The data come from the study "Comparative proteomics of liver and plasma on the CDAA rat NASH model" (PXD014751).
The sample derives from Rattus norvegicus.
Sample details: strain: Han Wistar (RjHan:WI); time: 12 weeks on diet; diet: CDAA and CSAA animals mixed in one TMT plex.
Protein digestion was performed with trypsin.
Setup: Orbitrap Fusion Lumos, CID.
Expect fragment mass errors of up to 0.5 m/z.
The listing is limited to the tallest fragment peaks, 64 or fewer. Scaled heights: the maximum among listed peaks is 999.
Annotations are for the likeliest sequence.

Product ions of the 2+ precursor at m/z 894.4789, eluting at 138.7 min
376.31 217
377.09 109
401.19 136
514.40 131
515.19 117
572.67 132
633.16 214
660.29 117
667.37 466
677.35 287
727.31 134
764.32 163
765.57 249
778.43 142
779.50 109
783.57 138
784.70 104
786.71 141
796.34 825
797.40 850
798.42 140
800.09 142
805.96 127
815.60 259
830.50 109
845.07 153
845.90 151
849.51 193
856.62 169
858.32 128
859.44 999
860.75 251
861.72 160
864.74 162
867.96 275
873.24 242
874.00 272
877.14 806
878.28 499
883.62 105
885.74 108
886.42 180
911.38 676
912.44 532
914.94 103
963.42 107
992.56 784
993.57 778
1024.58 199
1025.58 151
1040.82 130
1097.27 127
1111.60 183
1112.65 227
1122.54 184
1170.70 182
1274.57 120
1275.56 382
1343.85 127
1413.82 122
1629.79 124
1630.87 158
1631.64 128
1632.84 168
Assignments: 376.31 is y1, 401.19 is b2, 514.40 is b3, 660.29 is b4-17, 667.37 is y4, 677.35 is b4, 764.32 is b5, 778.43 is y5-18, 796.34 is y5, 859.44 is b6-18, 885.74 is precursor-18^2, 911.38 is y6, 992.56 is b7, 1024.58 is y7, 1025.58 is y7 iso1, 1111.60 is y8, 1274.57 is y9
First choice: (tmt)-GNIYSIN(deam)EGYAK(tmt) [99%]
Modifications: a TMT 6/10/11-plex tag on the N-terminus, deamidation on N7 and a TMT 6/10/11-plex tag on K12; Calculated mass: 1786.9507 Da; Precursor error: -4.2 ppm; Bonds covered: 8 of 11; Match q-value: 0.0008; Protein match: Fructose-1,6-bisphosphatase 1 (Fbp1, P19112); Position in protein: 207-218; Protein's organism: Rattus norvegicus